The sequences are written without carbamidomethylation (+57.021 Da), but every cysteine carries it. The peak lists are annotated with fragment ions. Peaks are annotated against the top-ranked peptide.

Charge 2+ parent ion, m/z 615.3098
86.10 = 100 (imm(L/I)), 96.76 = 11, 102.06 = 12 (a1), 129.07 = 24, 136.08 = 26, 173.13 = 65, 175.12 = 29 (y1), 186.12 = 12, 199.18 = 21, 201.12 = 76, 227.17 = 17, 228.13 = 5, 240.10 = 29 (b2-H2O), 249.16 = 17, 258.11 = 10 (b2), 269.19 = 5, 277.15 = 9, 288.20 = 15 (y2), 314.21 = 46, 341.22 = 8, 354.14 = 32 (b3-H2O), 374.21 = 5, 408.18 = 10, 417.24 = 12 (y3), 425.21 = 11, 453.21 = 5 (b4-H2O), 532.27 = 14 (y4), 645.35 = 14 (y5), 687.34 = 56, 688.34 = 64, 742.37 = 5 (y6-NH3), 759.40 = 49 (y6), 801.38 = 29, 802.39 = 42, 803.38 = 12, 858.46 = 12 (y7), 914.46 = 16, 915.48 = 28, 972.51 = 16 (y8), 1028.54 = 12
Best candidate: EQNVNLDELR [near certain]
Modified residues: none | Molecular formula: C50H84N16O20 | Calculated monoisotopic mass: 1228.6048 Da | Explained intensity: 36% | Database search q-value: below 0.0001 | Protein: Cytochrome b-c1 complex subunit Rieske, mitochondrial (TRIADDRAFT_24746, B3RVC6) | Residues the ladder does not order: E1-Q2
Likely co-fragmented peptide: SIILNPSEAQR [z=2] - b2 201.12, b3 314.21, y3 374.21, y6 687.34, y7 801.38, y8 914.46

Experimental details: In terms of species, the sample is from Trichoplax sp. H2. FASP digestion of pooled Trichoplax (10 or 30 animals), 0.8-3 ug peptide, nanoLC 75 cm C18 column with 460 min gradient, Q Exactive Plus. Sample details: material: whole animals. enzyme=trypsin. The method of fragmentation was HCD.